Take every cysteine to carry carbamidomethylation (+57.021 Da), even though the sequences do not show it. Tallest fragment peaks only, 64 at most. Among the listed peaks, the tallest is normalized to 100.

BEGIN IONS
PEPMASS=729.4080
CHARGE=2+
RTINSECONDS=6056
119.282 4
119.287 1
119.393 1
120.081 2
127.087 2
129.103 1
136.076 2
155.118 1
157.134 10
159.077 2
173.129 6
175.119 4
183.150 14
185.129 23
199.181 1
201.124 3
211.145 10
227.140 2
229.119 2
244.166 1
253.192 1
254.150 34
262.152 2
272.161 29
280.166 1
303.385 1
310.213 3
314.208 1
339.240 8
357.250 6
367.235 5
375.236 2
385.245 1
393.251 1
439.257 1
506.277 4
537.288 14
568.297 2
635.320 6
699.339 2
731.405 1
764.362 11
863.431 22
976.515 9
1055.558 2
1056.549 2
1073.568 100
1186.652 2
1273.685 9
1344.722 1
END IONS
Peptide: LASLPIVEEMISR
Confidence: confident, 99%
Elemental formula: C64H112N16O20S
Calculated monoisotopic mass: 1456.7960 Da
Share of listed intensity explained: 91%
Bond coverage: 12 of 12
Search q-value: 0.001
Protein match: Methenyltetrahydromethanopterin cyclohydrolase (mch, Q6LY02)
Location: 6-18
Organism: Methanococcus maripaludis
Observed mass: 1456.801 Da
Termini: one end was not made by the enzyme
Order taken from the database: none
Assigned peaks:
m/z 175.119: y1
m/z 262.152: y2
m/z 375.236: y3
m/z 506.277: y4
m/z 635.320: y5
m/z 764.362: y6
m/z 863.431: y7
m/z 976.515: y8
m/z 1073.568: y9
m/z 537.288: y9++
m/z 1186.652: y10
m/z 1273.685: y11
m/z 1344.722: y12
m/z 185.129: b2
m/z 272.161: b3
m/z 385.245: b4
m/z 1055.558: y9-H2O
m/z 1056.549: y9-NH3
m/z 254.150: b3-H2O
m/z 367.235: b4-H2O
m/z 157.134: a2
m/z 244.166: a3
m/z 357.250: a4
m/z 159.077: AS internal
m/z 173.129: SL-CO internal
m/z 183.150: LP-CO internal
m/z 201.124: SL internal
m/z 211.145: LP internal
m/z 229.119: VE internal
m/z 310.213: PIV internal
m/z 439.257: PIVE internal
m/z 568.297: PIVEE internal
m/z 699.339: PIVEEM internal

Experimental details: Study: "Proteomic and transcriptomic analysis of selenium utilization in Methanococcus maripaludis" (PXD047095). Organism(s): Methanococcus maripaludis. Enzyme: trypsin. Instrument and fragmentation method: Q Exactive, HCD.